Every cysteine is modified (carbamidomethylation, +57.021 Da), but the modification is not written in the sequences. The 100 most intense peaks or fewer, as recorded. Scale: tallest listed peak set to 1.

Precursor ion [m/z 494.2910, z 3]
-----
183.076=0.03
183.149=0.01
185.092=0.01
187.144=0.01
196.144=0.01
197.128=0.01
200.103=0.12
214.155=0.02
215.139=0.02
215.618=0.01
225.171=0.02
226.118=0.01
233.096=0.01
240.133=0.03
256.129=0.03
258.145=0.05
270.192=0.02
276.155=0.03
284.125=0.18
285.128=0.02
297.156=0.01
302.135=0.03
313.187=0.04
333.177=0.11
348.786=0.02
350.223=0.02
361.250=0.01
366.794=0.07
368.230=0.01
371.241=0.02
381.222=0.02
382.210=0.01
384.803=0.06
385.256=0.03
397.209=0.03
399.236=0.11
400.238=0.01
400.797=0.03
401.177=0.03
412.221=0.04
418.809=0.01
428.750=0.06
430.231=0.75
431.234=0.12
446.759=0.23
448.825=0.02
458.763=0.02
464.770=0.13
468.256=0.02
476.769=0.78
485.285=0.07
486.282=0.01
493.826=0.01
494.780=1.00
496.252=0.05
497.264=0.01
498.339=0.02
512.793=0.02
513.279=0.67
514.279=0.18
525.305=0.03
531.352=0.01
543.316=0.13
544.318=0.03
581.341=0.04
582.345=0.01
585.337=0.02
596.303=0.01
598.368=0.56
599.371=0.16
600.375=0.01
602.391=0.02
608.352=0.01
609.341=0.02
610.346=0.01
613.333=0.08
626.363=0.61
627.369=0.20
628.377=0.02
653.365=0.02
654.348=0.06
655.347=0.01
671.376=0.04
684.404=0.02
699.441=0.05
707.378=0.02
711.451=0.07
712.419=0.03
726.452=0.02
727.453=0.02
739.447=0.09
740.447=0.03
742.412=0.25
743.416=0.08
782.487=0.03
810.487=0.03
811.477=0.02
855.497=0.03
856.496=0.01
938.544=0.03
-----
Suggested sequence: VLHYLIAQKPADL
Posterior probability: 65%
Close rivals: VLHYLAIQKPADL (10%)
Fragment ions (top candidate): 543.316 y5, 671.376 y6, 742.412 y7, 855.497 y8, 350.223 b3, 513.279 b4, 626.363 b5, 739.447 b6, 810.487 b7, 938.544 b8, 397.209 y4-H2O, 525.305 y5-H2O, 653.365 y6-H2O, 654.348 y6-NH3, 608.352 b5-H2O, 485.285 a4, 598.368 a5, 711.451 a6, 782.487 a7, 284.125 int PAD, 313.187 int IAQ, 412.221 int KPAD, 285.128 int PAD iso1, 514.279 b4 iso1, 544.318 y5 iso1, 599.371 a5 iso1, 600.375 a5 iso2, 627.369 b5 iso1, 628.377 b5 iso2, 655.347 y6-NH3 iso1, 740.447 b6 iso1, 743.416 y7 iso1, 856.496 y8 iso1

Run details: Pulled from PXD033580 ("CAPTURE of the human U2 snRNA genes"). Species sampled: Homo sapiens. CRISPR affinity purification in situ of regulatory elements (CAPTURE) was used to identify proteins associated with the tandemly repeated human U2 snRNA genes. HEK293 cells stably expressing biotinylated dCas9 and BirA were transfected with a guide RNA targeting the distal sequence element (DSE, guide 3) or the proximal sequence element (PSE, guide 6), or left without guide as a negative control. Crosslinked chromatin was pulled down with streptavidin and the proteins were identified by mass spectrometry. The sample: strain: HEK293 stably expressing dCas9BAP and BirA; material: crosslinked chromatin; treatment: DSE guide RNA (G3); time: 24 h after guide transfection; extract: streptavidin pull-down of biotinylated dCas9. Digestion was done with trypsin. The spectra come from Q Exactive, and fragmentation was by HCD.